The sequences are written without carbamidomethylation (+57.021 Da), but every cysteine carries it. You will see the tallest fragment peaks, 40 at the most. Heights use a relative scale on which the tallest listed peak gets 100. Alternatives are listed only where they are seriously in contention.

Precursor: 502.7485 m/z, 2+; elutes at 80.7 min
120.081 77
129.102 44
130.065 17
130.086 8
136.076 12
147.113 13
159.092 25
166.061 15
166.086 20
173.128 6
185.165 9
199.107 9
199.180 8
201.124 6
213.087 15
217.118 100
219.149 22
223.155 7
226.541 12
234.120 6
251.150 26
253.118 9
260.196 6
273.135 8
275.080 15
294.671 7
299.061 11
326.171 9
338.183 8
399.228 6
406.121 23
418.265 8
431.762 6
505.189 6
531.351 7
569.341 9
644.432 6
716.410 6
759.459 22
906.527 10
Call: CNMVIGIPT
Estimated confidence: 98%
Chemical formula: C42H73N11O13S2
Explained intensity: 24%
Backbone bonds with an ion: 4 of 8
Specificity: one end was not made by the enzyme
Order not shown by the fragments: C1-N2, I5-I7, P8-T9
Ions assigned: 199.107 -> y2-H2O+, 217.118 -> y2+, 275.080 -> b2+, 406.121 -> b3+, 505.189 -> b4+

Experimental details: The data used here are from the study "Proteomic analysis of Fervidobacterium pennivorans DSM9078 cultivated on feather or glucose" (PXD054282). The sample is from Fervidobacterium pennivorans DSM 9078. Experimental condition: strain: DSM 9078; genome: CP003260. Proteins were cut into peptides with trypsin. Instrument = Orbitrap Exploris 480.